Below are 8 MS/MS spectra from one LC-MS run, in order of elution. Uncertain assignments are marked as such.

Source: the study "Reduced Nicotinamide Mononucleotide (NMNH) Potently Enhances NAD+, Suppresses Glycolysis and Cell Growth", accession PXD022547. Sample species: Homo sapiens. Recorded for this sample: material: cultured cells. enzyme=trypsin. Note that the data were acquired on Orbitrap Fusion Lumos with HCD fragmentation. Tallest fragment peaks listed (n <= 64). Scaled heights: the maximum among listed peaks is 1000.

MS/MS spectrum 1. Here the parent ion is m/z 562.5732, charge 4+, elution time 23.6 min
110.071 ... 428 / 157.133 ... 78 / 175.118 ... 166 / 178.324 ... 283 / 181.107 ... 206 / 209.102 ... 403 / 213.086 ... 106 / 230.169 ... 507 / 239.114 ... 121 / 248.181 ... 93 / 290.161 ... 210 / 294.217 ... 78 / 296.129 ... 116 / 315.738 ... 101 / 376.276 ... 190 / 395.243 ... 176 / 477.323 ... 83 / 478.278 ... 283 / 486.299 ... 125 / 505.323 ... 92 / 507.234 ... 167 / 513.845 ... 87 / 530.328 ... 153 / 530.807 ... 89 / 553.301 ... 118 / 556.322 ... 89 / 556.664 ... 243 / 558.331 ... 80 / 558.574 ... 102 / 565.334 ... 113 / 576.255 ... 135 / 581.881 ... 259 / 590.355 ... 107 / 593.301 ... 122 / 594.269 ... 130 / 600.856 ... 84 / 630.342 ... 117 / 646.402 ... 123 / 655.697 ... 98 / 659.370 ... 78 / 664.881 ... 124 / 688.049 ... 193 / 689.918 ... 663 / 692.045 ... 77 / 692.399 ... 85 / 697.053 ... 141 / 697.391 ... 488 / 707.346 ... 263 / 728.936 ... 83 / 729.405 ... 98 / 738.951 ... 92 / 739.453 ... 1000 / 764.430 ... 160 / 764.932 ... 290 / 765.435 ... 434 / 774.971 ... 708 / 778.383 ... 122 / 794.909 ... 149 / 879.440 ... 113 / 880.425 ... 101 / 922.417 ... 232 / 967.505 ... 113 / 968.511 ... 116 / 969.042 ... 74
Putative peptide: (tmt)-K(tmt)APSEASAQEQREK(tmt) with an M+1 precursor (prob. 90%)
Theoretical neutral mass: 2245.2635 Da; From protein: rRNA methyltransferase 3, mitochondrial (MRM3, Q9HC36); Position in protein: 60-73; Organism: Homo sapiens
Explained peaks:
110.071 ... 428 "none" / 157.133 ... 78 "none" / 175.118 ... 166 "none" / 178.324 ... 283 "none" / 181.107 ... 206 "none" / 209.102 ... 403 "none" / 213.086 ... 106 "none" / 230.169 ... 507 "cleaved tag" / 239.114 ... 121 "none" / 248.181 ... 93 "none" / 290.161 ... 210 "none" / 294.217 ... 78 "b1++" / 296.129 ... 116 "none" / 315.738 ... 101 "none" / 376.276 ... 190 "y1+" / 395.243 ... 176 "y4++" / 477.323 ... 83 "none" / 478.278 ... 283 "none" / 486.299 ... 125 "b5++" / 505.323 ... 92 "y2+" / 507.234 ... 167 "none" / 513.845 ... 87 "none" / 530.328 ... 153 "none" / 530.807 ... 89 "none" / 553.301 ... 118 "none" / 556.322 ... 89 "b7-H2O++" / 556.664 ... 243 "none" / 558.331 ... 80 "none" / 558.574 ... 102 "none" / 565.334 ... 113 "b7++" / 576.255 ... 135 "none" / 581.881 ... 259 "none" / 590.355 ... 107 "none" / 593.301 ... 122 "none" / 594.269 ... 130 "none" / 600.856 ... 84 "b8++" / 630.342 ... 117 "none" / 646.402 ... 123 "none" / 655.697 ... 98 "none" / 659.370 ... 78 "none" / 664.881 ... 124 "b9++" / 688.049 ... 193 "none" / 689.918 ... 663 "none" / 692.045 ... 77 "none" / 692.399 ... 85 "none" / 697.053 ... 141 "none" / 697.391 ... 488 "none" / 707.346 ... 263 "none" / 728.936 ... 83 "none" / 729.405 ... 98 "b10++" / 738.951 ... 92 "none" / 739.453 ... 1000 "none" / 764.430 ... 160 "none" / 764.932 ... 290 "none" / 765.435 ... 434 "none" / 774.971 ... 708 "none" / 778.383 ... 122 "none" / 794.909 ... 149 "y12++" / 879.440 ... 113 "none" / 880.425 ... 101 "none" / 922.417 ... 232 "none" / 967.505 ... 113 "none" / 968.511 ... 116 "none" / 969.042 ... 74 "none"

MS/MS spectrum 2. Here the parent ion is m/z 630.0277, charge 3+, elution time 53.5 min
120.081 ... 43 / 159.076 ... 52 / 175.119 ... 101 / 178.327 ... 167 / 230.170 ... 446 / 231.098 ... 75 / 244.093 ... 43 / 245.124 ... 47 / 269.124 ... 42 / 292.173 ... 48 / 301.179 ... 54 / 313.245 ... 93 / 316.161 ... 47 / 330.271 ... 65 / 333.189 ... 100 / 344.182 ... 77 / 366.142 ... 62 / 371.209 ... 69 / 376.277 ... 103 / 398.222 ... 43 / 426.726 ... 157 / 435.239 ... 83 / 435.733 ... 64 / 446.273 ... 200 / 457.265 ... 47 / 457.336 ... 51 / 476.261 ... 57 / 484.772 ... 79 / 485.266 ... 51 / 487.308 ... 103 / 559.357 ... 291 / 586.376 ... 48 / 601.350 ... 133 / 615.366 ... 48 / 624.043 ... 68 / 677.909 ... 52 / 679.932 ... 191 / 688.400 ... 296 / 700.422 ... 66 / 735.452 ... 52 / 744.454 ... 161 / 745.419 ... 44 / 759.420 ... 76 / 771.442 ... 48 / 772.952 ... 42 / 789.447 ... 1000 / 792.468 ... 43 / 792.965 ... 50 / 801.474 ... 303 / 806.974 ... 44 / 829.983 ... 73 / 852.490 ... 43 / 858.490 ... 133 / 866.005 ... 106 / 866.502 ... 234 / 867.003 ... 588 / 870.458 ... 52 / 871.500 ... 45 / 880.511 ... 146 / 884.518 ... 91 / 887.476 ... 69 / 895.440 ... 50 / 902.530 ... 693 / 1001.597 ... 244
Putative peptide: GAGTNEK(tmt)VLTEIIASR (prob. 99%)
Theoretical neutral mass: 1887.0628 Da; Precursor mass error: -0.8 ppm; From protein: Annexin A5 (ANXA5, P08758); Position in protein: 102-117; Organism: Homo sapiens
Explained peaks:
120.081 ... 43 "none" / 159.076 ... 52 "GT internal" / 175.119 ... 101 "y1+" / 178.327 ... 167 "none" / 230.170 ... 446 "cleaved tag" / 231.098 ... 75 "TE internal" / 244.093 ... 43 "NE internal" / 245.124 ... 47 "y2-NH3+" / 269.124 ... 42 "b4-H2O+" / 292.173 ... 48 "none" / 301.179 ... 54 "none" / 313.245 ... 93 "none" / 316.161 ... 47 "y3-NH3+" / 330.271 ... 65 "none" / 333.189 ... 100 "y3+" / 344.182 ... 77 "LTE internal" / 366.142 ... 62 "none" / 371.209 ... 69 "none" / 376.277 ... 103 "none" / 398.222 ... 43 "none" / 426.726 ... 157 "none" / 435.239 ... 83 "b7-H2O++" / 435.733 ... 64 "b7-NH3++" / 446.273 ... 200 "y4+" / 457.265 ... 47 "LTEI internal" / 457.336 ... 51 "K(tmt)V internal" / 476.261 ... 57 "none" / 484.772 ... 79 "b8-H2O++" / 485.266 ... 51 "b8-NH3++" / 487.308 ... 103 "EK(tmt) internal" / 559.357 ... 291 "y5+" / 586.376 ... 48 "EK(tmt)V internal" / 601.350 ... 133 "NEK(tmt) internal" / 615.366 ... 48 "none" / 624.043 ... 68 "none" / 677.909 ... 52 "none" / 679.932 ... 191 "y10++" / 688.400 ... 296 "y6+" / 700.422 ... 66 "NEK(tmt)V internal" / 735.452 ... 52 "y11-H2O++" / 744.454 ... 161 "y11++" / 745.419 ... 44 "none" / 759.420 ... 76 "none" / 771.442 ... 48 "y7-H2O+" / 772.952 ... 42 "none" / 789.447 ... 1000 "y7+" / 792.468 ... 43 "y12-H2O++" / 792.965 ... 50 "y12-NH3++" / 801.474 ... 303 "y12++" / 806.974 ... 44 "none" / 829.983 ... 73 "none" / 852.490 ... 43 "none" / 858.490 ... 133 "none" / 866.005 ... 106 "none" / 866.502 ... 234 "none" / 867.003 ... 588 "none" / 870.458 ... 52 "b7-NH3+" / 871.500 ... 45 "y14-H2O++" / 880.511 ... 146 "y14++" / 884.518 ... 91 "y8-H2O+" / 887.476 ... 69 "b7+" / 895.440 ... 50 "none" / 902.530 ... 693 "y8+" / 1001.597 ... 244 "y9+"

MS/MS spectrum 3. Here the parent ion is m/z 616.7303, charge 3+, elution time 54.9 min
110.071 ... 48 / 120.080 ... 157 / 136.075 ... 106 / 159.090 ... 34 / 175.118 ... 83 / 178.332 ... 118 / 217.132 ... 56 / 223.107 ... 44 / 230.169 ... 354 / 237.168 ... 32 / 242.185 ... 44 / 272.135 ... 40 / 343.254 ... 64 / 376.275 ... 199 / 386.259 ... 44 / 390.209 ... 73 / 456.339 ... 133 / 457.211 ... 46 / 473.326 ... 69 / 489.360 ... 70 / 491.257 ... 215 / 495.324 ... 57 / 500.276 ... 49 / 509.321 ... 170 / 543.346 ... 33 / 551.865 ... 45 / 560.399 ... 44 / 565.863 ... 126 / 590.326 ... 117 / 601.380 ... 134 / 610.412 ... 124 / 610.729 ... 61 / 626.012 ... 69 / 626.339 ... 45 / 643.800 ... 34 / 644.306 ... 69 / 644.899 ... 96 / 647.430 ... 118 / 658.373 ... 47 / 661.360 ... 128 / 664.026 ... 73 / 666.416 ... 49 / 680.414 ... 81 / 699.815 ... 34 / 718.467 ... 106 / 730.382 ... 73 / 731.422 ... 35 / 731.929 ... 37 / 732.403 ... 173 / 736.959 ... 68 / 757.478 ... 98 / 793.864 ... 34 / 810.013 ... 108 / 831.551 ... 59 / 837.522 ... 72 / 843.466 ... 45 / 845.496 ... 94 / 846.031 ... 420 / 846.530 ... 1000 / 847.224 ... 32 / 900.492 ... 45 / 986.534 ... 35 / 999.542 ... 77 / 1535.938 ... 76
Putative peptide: (tmt)-TK(lac)K(tmt)ELASALK(tmt) (prob. 65%); anything else (prob. 35%)
Explained peaks:
110.071 ... 48 "none" / 120.080 ... 157 "none" / 136.075 ... 106 "none" / 159.090 ... 34 "none" / 175.118 ... 83 "none" / 178.332 ... 118 "none" / 217.132 ... 56 "none" / 223.107 ... 44 "none" / 230.169 ... 354 "cleaved tag" / 237.168 ... 32 "none" / 242.185 ... 44 "none" / 272.135 ... 40 "none" / 343.254 ... 64 "none" / 376.275 ... 199 "y1+" / 386.259 ... 44 "none" / 390.209 ... 73 "none" / 456.339 ... 133 "none" / 457.211 ... 46 "none" / 473.326 ... 69 "none" / 489.360 ... 70 "y2+" / 491.257 ... 215 "none" / 495.324 ... 57 "none" / 500.276 ... 49 "none" / 509.321 ... 170 "b4++" / 543.346 ... 33 "none" / 551.865 ... 45 "none" / 560.399 ... 44 "y3+" / 565.863 ... 126 "b5++" / 590.326 ... 117 "none" / 601.380 ... 134 "b6++" / 610.412 ... 124 "none" / 610.729 ... 61 "precursor-H2O+++" / 626.012 ... 69 "none" / 626.339 ... 45 "none" / 643.800 ... 34 "none" / 644.306 ... 69 "none" / 644.899 ... 96 "b7++" / 647.430 ... 118 "y4+" / 658.373 ... 47 "none" / 661.360 ... 128 "none" / 664.026 ... 73 "none" / 666.416 ... 49 "none" / 680.414 ... 81 "b8++" / 699.815 ... 34 "none" / 718.467 ... 106 "y5+" / 730.382 ... 73 "none" / 731.422 ... 35 "none" / 731.929 ... 37 "none" / 732.403 ... 173 "none" / 736.959 ... 68 "b9++" / 757.478 ... 98 "none" / 793.864 ... 34 "none" / 810.013 ... 108 "none" / 831.551 ... 59 "y6+" / 837.522 ... 72 "none" / 843.466 ... 45 "none" / 845.496 ... 94 "none" / 846.031 ... 420 "none" / 846.530 ... 1000 "none" / 847.224 ... 32 "none" / 900.492 ... 45 "none" / 986.534 ... 35 "none" / 999.542 ... 77 "none" / 1535.938 ... 76 "none"

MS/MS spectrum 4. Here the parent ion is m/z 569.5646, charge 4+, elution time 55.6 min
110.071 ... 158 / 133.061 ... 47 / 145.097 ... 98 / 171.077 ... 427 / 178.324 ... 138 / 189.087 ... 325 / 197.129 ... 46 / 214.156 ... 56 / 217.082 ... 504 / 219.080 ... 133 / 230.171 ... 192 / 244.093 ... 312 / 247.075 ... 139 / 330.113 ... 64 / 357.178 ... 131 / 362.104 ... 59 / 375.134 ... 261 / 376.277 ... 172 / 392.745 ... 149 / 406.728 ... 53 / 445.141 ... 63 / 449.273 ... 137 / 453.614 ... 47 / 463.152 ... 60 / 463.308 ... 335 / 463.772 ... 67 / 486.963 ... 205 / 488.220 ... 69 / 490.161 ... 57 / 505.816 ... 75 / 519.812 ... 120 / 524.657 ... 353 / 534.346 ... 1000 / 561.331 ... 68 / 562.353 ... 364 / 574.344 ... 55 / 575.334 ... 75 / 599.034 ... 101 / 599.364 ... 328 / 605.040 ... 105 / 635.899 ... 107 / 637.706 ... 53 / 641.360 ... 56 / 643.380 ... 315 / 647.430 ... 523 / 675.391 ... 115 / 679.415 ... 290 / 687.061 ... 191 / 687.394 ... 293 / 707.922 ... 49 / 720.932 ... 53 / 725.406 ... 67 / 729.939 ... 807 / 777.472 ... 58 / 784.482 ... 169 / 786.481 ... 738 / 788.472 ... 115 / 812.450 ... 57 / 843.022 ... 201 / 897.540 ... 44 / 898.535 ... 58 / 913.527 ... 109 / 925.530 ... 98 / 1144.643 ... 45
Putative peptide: TDMDQIITSK(tmt)EHLASK(tmt) (prob. 99%)
Theoretical neutral mass: 2274.2295 Da; Precursor mass error: -0.1 ppm; From protein: Protein Niban 2 (NIBAN2, Q96TA1); Position in protein: 307-322; Organism: Homo sapiens
Explained peaks:
110.071 ... 158 "imm H" / 133.061 ... 47 "none" / 145.097 ... 98 "none" / 171.077 ... 427 "none" / 178.324 ... 138 "none" / 189.087 ... 325 "a2+" / 197.129 ... 46 "none" / 214.156 ... 56 "none" / 217.082 ... 504 "b2+" / 219.080 ... 133 "DM-CO internal" / 230.171 ... 192 "cleaved tag" / 244.093 ... 312 "DQ internal" / 247.075 ... 139 "DM internal" / 330.113 ... 64 "b3-H2O+" / 357.178 ... 131 "DQI internal" / 362.104 ... 59 "DMD internal" / 375.134 ... 261 "MDQ internal" / 376.277 ... 172 "y1+" / 392.745 ... 149 "y5++" / 406.728 ... 53 "none" / 445.141 ... 63 "b4-H2O+" / 449.273 ... 137 "none" / 453.614 ... 47 "none" / 463.152 ... 60 "b4+" / 463.308 ... 335 "y2+" / 463.772 ... 67 "none" / 486.963 ... 205 "y9+++" / 488.220 ... 69 "MDQI internal" / 490.161 ... 57 "DMDQ internal" / 505.816 ... 75 "none" / 519.812 ... 120 "none" / 524.657 ... 353 "y10+++" / 534.346 ... 1000 "y3+" / 561.331 ... 68 "none" / 562.353 ... 364 "y11+++" / 574.344 ... 55 "SK(tmt)E internal" / 575.334 ... 75 "none" / 599.034 ... 101 "none" / 599.364 ... 328 "none" / 605.040 ... 105 "y12+++" / 635.899 ... 107 "y7++" / 637.706 ... 53 "none" / 641.360 ... 56 "none" / 643.380 ... 315 "y13+++" / 647.430 ... 523 "y4+" / 675.391 ... 115 "TSK(tmt)E internal" / 679.415 ... 290 "y8++" / 687.061 ... 191 "y14+++" / 687.394 ... 293 "y14+++ isotope" / 707.922 ... 49 "none" / 720.932 ... 53 "y9-H2O++" / 725.406 ... 67 "y15+++" / 729.939 ... 807 "y9++" / 777.472 ... 58 "y10-H2O++" / 784.482 ... 169 "y5+" / 786.481 ... 738 "y10++" / 788.472 ... 115 "none" / 812.450 ... 57 "none" / 843.022 ... 201 "y11++" / 897.540 ... 44 "none" / 898.535 ... 58 "y12-NH3++" / 913.527 ... 109 "y6+" / 925.530 ... 98 "none" / 1144.643 ... 45 "none"

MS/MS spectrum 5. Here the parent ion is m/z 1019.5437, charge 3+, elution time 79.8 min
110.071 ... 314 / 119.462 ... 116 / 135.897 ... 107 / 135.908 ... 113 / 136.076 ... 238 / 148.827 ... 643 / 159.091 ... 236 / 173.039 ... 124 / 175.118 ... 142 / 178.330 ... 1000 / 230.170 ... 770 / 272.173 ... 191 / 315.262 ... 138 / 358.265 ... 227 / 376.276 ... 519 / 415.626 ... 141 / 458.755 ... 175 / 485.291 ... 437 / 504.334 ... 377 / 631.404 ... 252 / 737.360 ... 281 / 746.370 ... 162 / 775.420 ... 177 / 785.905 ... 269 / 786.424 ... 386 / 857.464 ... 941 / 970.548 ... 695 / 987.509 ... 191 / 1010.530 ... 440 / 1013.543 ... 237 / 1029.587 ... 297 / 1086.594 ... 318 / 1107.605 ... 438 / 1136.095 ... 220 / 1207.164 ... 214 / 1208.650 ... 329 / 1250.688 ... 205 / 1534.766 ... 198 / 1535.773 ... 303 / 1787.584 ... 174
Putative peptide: (tmt)-KLGC(cam)EVLGVSVDSQFTHLAWINTPR (prob. 80%); K(tmt)LGC(cam)EVLGVSVDSQFTHLAWINTPR (prob. 10%)
Localization is not certain.
From protein: Peroxiredoxin-2 (PRDX2, P32119); Position in protein: 67-91; Organism: Homo sapiens
Explained peaks for the leading candidate:
110.071 ... 314 "imm H" / 119.462 ... 116 "none" / 135.897 ... 107 "none" / 135.908 ... 113 "none" / 136.076 ... 238 "none" / 148.827 ... 643 "none" / 159.091 ... 236 "imm W" / 173.039 ... 124 "none" / 175.118 ... 142 "y1+" / 178.330 ... 1000 "none" / 230.170 ... 770 "cleaved tag" / 272.173 ... 191 "y2+" / 315.262 ... 138 "none" / 358.265 ... 227 "b1+" / 376.276 ... 519 "none" / 415.626 ... 141 "none" / 458.755 ... 175 "b6++" / 485.291 ... 437 "none" / 504.334 ... 377 "none" / 631.404 ... 252 "none" / 737.360 ... 281 "none" / 746.370 ... 162 "none" / 775.420 ... 177 "none" / 785.905 ... 269 "y13++" / 786.424 ... 386 "y6+" / 857.464 ... 941 "y7+" / 970.548 ... 695 "y8+" / 987.509 ... 191 "none" / 1010.530 ... 440 "none" / 1013.543 ... 237 "precursor-H2O+++" / 1029.587 ... 297 "b7+" / 1086.594 ... 318 "none" / 1107.605 ... 438 "y9+" / 1136.095 ... 220 "b19++" / 1207.164 ... 214 "none" / 1208.650 ... 329 "y10+" / 1250.688 ... 205 "none" / 1534.766 ... 198 "none" / 1535.773 ... 303 "none" / 1787.584 ... 174 "none"

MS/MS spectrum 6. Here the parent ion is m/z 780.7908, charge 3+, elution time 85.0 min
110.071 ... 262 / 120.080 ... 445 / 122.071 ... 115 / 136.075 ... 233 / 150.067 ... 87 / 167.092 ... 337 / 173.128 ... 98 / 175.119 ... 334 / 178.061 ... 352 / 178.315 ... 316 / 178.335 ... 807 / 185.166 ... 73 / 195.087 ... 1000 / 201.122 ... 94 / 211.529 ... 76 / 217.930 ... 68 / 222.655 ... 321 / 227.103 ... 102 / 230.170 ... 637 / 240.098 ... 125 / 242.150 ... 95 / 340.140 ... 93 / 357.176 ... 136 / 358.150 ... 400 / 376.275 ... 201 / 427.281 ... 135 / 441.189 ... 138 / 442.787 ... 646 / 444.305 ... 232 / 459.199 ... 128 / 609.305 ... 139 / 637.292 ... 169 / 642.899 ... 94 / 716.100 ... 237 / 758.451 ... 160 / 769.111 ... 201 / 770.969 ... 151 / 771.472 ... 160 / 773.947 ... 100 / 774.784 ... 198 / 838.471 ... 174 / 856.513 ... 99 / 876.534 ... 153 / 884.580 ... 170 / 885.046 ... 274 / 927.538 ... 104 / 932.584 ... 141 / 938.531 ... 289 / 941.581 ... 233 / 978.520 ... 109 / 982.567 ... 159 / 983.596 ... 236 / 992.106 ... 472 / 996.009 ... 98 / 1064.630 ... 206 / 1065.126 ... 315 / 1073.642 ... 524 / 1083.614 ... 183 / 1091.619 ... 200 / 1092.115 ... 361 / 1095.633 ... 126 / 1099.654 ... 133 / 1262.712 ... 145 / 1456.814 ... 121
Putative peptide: GHYTIGK(tmt)EIIDLVLDRIR (prob. 90%)
Theoretical neutral mass: 2339.3528 Da; Precursor mass error: -1.0 ppm
Explained peaks:
110.071 ... 262 "imm H" / 120.080 ... 445 "none" / 122.071 ... 115 "none" / 136.075 ... 233 "imm Y" / 150.067 ... 87 "none" / 167.092 ... 337 "a2+" / 173.128 ... 98 "none" / 175.119 ... 334 "y1+" / 178.061 ... 352 "none" / 178.315 ... 316 "none" / 178.335 ... 807 "none" / 185.166 ... 73 "none" / 195.087 ... 1000 "b2+" / 201.122 ... 94 "none" / 211.529 ... 76 "none" / 217.930 ... 68 "none" / 222.655 ... 321 "y3++" / 227.103 ... 102 "none" / 230.170 ... 637 "cleaved tag" / 240.098 ... 125 "none" / 242.150 ... 95 "none" / 340.140 ... 93 "b3-H2O+" / 357.176 ... 136 "none" / 358.150 ... 400 "b3+" / 376.275 ... 201 "none" / 427.281 ... 135 "y3-NH3+" / 441.189 ... 138 "b4-H2O+" / 442.787 ... 646 "y7++" / 444.305 ... 232 "y3+" / 459.199 ... 128 "b4+" / 609.305 ... 139 "none" / 637.292 ... 169 "none" / 642.899 ... 94 "none" / 716.100 ... 237 "y16+++" / 758.451 ... 160 "none" / 769.111 ... 201 "none" / 770.969 ... 151 "none" / 771.472 ... 160 "y6+" / 773.947 ... 100 "none" / 774.784 ... 198 "precursor-H2O+++" / 838.471 ... 174 "none" / 856.513 ... 99 "none" / 876.534 ... 153 "y13-NH3++" / 884.580 ... 170 "none" / 885.046 ... 274 "y13++" / 927.538 ... 104 "none" / 932.584 ... 141 "y14-H2O++" / 938.531 ... 289 "none" / 941.581 ... 233 "y14++" / 978.520 ... 109 "none" / 982.567 ... 159 "y8-NH3+" / 983.596 ... 236 "y15-NH3++" / 992.106 ... 472 "y15++" / 996.009 ... 98 "none" / 1064.630 ... 206 "y16-H2O++" / 1065.126 ... 315 "y16-NH3++" / 1073.642 ... 524 "y16++" / 1083.614 ... 183 "b17++" / 1091.619 ... 200 "none" / 1092.115 ... 361 "none" / 1095.633 ... 126 "none" / 1099.654 ... 133 "none" / 1262.712 ... 145 "none" / 1456.814 ... 121 "b11+"

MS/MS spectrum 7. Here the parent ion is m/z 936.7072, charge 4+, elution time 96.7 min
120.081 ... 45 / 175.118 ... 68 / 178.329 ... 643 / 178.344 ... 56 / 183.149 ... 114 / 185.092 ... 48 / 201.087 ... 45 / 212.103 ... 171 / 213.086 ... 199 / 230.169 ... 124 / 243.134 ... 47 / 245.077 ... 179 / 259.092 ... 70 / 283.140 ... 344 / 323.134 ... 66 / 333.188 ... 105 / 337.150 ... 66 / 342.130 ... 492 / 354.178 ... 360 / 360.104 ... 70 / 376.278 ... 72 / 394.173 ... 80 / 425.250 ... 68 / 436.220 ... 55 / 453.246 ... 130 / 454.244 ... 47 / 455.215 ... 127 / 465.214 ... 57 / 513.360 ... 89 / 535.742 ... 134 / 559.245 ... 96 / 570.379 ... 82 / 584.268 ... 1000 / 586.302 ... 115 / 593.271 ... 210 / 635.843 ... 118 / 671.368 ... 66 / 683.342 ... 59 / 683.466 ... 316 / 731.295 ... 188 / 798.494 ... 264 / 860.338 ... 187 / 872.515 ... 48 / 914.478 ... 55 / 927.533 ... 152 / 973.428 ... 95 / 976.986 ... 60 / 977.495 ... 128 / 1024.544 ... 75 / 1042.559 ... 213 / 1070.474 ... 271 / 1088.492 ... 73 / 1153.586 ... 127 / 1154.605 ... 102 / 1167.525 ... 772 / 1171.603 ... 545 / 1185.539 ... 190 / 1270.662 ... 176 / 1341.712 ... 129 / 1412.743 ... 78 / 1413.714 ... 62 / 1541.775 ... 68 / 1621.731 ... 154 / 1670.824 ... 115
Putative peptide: no peptide assigned

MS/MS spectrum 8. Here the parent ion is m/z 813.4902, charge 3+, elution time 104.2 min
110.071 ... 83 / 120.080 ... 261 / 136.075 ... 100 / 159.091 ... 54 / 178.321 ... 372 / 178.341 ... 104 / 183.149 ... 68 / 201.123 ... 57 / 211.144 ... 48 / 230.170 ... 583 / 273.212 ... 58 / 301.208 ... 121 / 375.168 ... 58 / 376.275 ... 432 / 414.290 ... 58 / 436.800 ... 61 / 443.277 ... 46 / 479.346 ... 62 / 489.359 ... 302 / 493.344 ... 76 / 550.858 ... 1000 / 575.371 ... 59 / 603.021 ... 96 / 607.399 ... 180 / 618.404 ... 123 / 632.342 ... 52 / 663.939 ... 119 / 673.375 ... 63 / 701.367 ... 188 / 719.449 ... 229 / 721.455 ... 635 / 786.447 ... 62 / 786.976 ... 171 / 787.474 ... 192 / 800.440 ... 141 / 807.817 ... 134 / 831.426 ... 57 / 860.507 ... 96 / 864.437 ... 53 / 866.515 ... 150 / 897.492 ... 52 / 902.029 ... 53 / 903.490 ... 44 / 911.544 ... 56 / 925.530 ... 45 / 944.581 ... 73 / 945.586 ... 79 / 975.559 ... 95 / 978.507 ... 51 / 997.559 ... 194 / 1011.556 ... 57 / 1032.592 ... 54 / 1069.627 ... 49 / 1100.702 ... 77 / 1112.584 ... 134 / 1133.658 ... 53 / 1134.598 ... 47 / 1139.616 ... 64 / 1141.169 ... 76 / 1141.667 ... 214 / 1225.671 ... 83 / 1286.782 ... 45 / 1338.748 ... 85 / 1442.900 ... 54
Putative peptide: (tmt)-ALTK(tmt)LDILDMFTEIK(tmt) (prob. 99%)
Theoretical neutral mass: 2437.4475 Da; Precursor mass error: +0.5 ppm; From protein: Adenylosuccinate synthetase isozyme 2 (ADSS2, P30520); Position in protein: 359-373; Organism: Homo sapiens; Cleavage: one end was not made by the enzyme
Explained peaks:
110.071 ... 83 "none" / 120.080 ... 261 "imm F" / 136.075 ... 100 "none" / 159.091 ... 54 "none" / 178.321 ... 372 "none" / 178.341 ... 104 "none" / 183.149 ... 68 "none" / 201.123 ... 57 "none" / 211.144 ... 48 "none" / 230.170 ... 583 "cleaved tag" / 273.212 ... 58 "a1+" / 301.208 ... 121 "b1+" / 375.168 ... 58 "none" / 376.275 ... 432 "y1+" / 414.290 ... 58 "b2+" / 436.800 ... 61 "b4++" / 443.277 ... 46 "none" / 479.346 ... 62 "none" / 489.359 ... 302 "y2+" / 493.344 ... 76 "b5++" / 550.858 ... 1000 "b6++" / 575.371 ... 59 "none" / 603.021 ... 96 "none" / 607.399 ... 180 "b7++" / 618.404 ... 123 "y3+" / 632.342 ... 52 "none" / 663.939 ... 119 "b8++" / 673.375 ... 63 "none" / 701.367 ... 188 "none" / 719.449 ... 229 "y4+" / 721.455 ... 635 "b9++" / 786.447 ... 62 "none" / 786.976 ... 171 "b10++" / 787.474 ... 192 "b10++ isotope" / 800.440 ... 141 "none" / 807.817 ... 134 "precursor-NH3+++" / 831.426 ... 57 "none" / 860.507 ... 96 "b11++" / 864.437 ... 53 "none" / 866.515 ... 150 "y5+" / 897.492 ... 52 "none" / 902.029 ... 53 "b12-H2O++" / 903.490 ... 44 "none" / 911.544 ... 56 "none" / 925.530 ... 45 "none" / 944.581 ... 73 "none" / 945.586 ... 79 "none" / 975.559 ... 95 "b13++" / 978.507 ... 51 "none" / 997.559 ... 194 "y6+" / 1011.556 ... 57 "none" / 1032.592 ... 54 "none" / 1069.627 ... 49 "y14++" / 1100.702 ... 77 "b6+" / 1112.584 ... 134 "y7+" / 1133.658 ... 53 "none" / 1134.598 ... 47 "none" / 1139.616 ... 64 "none" / 1141.169 ... 76 "none" / 1141.667 ... 214 "none" / 1225.671 ... 83 "y8+" / 1286.782 ... 45 "none" / 1338.748 ... 85 "y9+" / 1442.900 ... 54 "none"